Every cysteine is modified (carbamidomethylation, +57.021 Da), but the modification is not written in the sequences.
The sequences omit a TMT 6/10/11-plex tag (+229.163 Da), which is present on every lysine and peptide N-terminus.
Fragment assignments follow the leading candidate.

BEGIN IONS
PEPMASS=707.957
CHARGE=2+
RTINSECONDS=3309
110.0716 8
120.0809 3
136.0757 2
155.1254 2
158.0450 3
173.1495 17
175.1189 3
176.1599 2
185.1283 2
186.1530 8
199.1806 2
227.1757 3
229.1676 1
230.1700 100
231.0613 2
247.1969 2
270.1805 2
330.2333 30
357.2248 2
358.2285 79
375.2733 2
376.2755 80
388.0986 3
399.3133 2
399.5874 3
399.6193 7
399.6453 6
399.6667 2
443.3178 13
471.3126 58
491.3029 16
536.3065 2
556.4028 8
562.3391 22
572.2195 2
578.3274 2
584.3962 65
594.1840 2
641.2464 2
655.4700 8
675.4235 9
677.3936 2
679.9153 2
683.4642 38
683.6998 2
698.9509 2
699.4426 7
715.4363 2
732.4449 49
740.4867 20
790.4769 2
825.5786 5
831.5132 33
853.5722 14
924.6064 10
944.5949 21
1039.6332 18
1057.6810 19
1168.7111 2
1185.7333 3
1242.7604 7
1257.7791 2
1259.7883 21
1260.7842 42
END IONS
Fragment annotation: y1 (376.2755), y2 (491.3029), y3 (562.3391), y4 (675.4235), y5 (732.4449), y6 (831.5132), y7 (944.5949), y8 (1057.6810), b1 (358.2285), b2 (471.3126), b3 (584.3962), b4 (683.4642), b5 (740.4867), b6 (853.5722), b7 (924.6064), b8 (1039.6332), a1 (330.2333), a2 (443.3178), a3 (556.4028), a4 (655.4700), a6 (825.5786), p-H2O^2+ (698.9509), p-NH3^2+ (699.4426), int(LA) (185.1283), int(LL-CO) (199.1806), int(LL) (227.1757), int(LVG) (270.1805), cleaved tag (230.1700)
Top hit: QLLVGLADK
Assignment confidence: 99%
Formula: C59[13C]8H117N13[15N]2O17 | Calculated monoisotopic mass: 1413.8961 Da | Matched intensity: 81% | Backbone bonds with an ion: 8 of 8 | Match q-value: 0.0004 | Organism: Rattus norvegicus

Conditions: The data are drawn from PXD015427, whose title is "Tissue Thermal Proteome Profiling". Species sampled: Rattus norvegicus. Thermal proteome profiling is applied to tissues from animals dosed with the histone deacetylase inhibitor panobinostat, and to whole blood, to map proteome-wide thermal stability and organ-specific target and off-target engagement. Samples heated across a temperature range are multiplexed with TMT10 labels, so each run holds several temperature points. The digest was prepared with trypsin. Recorded with HCD fragmentation (instrument: Q Exactive).